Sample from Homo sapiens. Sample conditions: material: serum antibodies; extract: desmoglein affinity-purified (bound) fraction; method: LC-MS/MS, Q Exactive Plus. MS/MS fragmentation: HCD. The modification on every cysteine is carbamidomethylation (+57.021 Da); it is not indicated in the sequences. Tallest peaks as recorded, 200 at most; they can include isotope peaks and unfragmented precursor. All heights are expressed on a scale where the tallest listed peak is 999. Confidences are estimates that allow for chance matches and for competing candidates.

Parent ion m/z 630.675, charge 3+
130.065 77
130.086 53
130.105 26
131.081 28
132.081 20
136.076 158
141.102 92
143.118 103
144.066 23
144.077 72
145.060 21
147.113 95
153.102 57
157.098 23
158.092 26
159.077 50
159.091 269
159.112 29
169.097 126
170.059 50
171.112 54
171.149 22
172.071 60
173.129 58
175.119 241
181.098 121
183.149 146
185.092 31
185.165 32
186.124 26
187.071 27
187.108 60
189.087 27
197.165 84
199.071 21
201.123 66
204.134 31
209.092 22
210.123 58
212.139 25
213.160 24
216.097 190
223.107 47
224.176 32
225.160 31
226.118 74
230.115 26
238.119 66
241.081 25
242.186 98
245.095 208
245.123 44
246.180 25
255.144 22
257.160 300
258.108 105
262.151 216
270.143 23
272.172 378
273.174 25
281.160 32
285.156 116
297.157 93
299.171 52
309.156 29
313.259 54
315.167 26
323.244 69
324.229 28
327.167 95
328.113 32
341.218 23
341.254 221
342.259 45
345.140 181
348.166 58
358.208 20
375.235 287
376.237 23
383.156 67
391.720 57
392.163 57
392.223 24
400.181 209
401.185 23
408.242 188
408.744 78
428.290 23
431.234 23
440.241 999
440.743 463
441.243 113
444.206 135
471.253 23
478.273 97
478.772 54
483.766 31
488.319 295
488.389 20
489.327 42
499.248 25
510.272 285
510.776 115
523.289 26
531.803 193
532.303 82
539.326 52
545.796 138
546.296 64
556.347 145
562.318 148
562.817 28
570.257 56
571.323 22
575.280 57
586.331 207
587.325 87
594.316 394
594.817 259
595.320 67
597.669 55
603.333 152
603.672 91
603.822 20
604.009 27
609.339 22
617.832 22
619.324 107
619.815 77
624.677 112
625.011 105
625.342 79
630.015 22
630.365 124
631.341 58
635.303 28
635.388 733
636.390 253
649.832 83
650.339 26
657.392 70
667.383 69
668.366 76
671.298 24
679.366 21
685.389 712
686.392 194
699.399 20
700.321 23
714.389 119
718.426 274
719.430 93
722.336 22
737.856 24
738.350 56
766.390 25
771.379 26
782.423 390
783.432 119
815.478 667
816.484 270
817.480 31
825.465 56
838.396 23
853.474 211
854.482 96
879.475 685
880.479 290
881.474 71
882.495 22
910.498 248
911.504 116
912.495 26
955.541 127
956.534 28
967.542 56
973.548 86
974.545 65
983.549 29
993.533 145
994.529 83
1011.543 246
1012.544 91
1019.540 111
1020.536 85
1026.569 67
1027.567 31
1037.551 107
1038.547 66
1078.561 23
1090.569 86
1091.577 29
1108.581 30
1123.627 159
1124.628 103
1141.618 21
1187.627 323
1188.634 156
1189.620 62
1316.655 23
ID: KIVSQEPAGTPM[+15.9949]FLLSR
Match probability: 99%
Not ruled out: none
Elemental formula: C84H140N22O25S
Calculated monoisotopic mass: 1889.0081 Da
Matched intensity: 68%
From protein: Desmoglein-3 (DSG3, P32926)
Marked peaks:
131.081: internal GT-28
141.102: internal PA-28
158.092: y1-17
159.077: internal GT
159.112: internal VS-28
169.097: internal PA
173.129: internal LS-28
175.119: y1
185.165: internal IV-28
187.108: internal VS
201.123: internal LS
213.160: internal IV
216.097: internal SQ
224.176: b2-18
225.160: b2-17
226.118: internal PAG
230.115: internal AGT
242.186: b2
245.095: internal PM[+15.9949]
245.123: y2-17
258.108: internal QE
262.151: y2
297.157: internal VSQ-18
313.259: a3
315.167: internal VSQ
323.244: b3-18
324.229: b3-17
327.167: internal PAGT
341.254: b3
342.259: b3 13C
345.140: internal SQE
358.208: y3-17
375.235: y3
376.237: y3 13C
391.720: b7(2+)
392.163: internal PM[+15.9949]F
392.223: b7(2+) 13C
408.242: y7-64(2+)
408.744: y7-64(2+) 13C
428.290: b4
431.234: y7-18(2+)
440.241: y7(2+)
440.743: y7(2+) 13C
441.243: y7(2+) 13C2
444.206: internal VSQE
488.319: y4
489.327: y4 13C
510.272: y9-18(2+)
510.776: y9-18(2+) 13C
545.796: b11-18(2+)
546.296: b11-18(2+) 13C
556.347: b5
594.316: y11-18(2+)
594.817: y11-18(2+) 13C
595.320: y11-18(2+) 13C2
624.677: p-18(3+)
625.011: p-18(3+) 13C
625.342: p-18(3+) 13C2
635.388: y5
636.390: y5 13C
657.392: a6
667.383: b6-18
668.366: b6-17
685.389: b6
686.392: b6 13C
718.426: y6-64
719.430: y6-64 13C
782.423: y6
783.432: y6 13C
815.478: y7-64
816.484: y7-64 13C
817.480: y7-64 13C2
853.474: b8
854.482: b8 13C
879.475: y7
880.479: y7 13C
910.498: b9
911.504: b9 13C
973.548: y9-64
974.545: y9-64 13C
983.549: a10
993.533: b10-18
994.529: b10-18 13C
1011.543: b10
1012.544: b10 13C
1019.540: y9-18
1020.536: y9-18 13C
1037.551: y9
1038.547: y9 13C
1187.627: y11-18
1188.634: y11-18 13C
1316.655: y12-18